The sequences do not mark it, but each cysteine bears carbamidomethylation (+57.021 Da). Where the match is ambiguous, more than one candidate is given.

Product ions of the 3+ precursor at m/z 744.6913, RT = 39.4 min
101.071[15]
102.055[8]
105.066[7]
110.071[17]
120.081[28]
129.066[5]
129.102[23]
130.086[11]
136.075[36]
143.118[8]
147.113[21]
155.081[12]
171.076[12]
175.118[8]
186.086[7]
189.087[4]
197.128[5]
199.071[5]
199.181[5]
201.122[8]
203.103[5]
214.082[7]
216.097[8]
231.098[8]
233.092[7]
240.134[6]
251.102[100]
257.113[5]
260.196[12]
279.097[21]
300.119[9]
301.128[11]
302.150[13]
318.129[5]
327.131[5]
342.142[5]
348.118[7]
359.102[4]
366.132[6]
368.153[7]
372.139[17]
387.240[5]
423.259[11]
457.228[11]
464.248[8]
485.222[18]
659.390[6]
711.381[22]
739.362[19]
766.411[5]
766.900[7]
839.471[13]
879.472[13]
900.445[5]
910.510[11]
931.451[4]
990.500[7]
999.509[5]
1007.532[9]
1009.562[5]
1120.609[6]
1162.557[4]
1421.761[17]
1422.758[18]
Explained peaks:
m/z 251.102: a2
m/z 136.075: Imm-Y
m/z 120.081: Imm-F
m/z 129.102: y1-H2O
m/z 711.381: y12++
m/z 279.097: b2
m/z 147.113: y1
m/z 1422.758: y12 isotope
m/z 1421.761: y12
m/z 110.071: Imm-H
m/z 101.071: Imm-Q
m/z 879.472: y7
m/z 302.150: internal PGF
m/z 260.196: y2
m/z 171.076: internal ST-H2O
m/z 155.081: internal PG
m/z 301.128: internal YH
m/z 423.259: y3
m/z 130.086: y1-NH3
m/z 300.119: internal STE-H2O
m/z 1007.532: y8
m/z 216.097: internal SQ
m/z 102.055: Imm-E
m/z 231.098: internal TE
m/z 186.086: internal QG
m/z 348.118: b3-H2O
m/z 990.500: y8-NH3
m/z 766.900: y13-NH3++
m/z 1120.609: y9
m/z 659.390: y5
m/z 366.132: b3
m/z 318.129: internal STE
m/z 203.103: internal TE-CO
m/z 189.087: internal ST
Peptide call: DYSTESQPGFIQGYHVYLK 0.99
Mods: none
Elemental formula: C103H146N24O32
Theoretical neutral mass: 2231.0535 Da
Error: -0.6 ppm
Bonds covered: 10 of 18
Source protein: Oncostatin-M-specific receptor subunit beta (OSMR, Q99650)
Observed mass: 2231.052 Da
Residues whose order the peaks leave open: D1-Y2, T4-Q7, P8-F10, G13-Y14, H15-V16

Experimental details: Biological source: Homo sapiens. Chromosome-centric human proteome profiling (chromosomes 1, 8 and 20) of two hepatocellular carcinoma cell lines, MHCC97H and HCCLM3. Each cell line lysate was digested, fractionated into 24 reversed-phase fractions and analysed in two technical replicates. Experimental condition: run type: fraction series; strain: HCCLM3; material: cells; health: hepatocellular carcinoma; method: Q Exactive, data-dependent LC-MS/MS. Precursor fragmentation: HCD.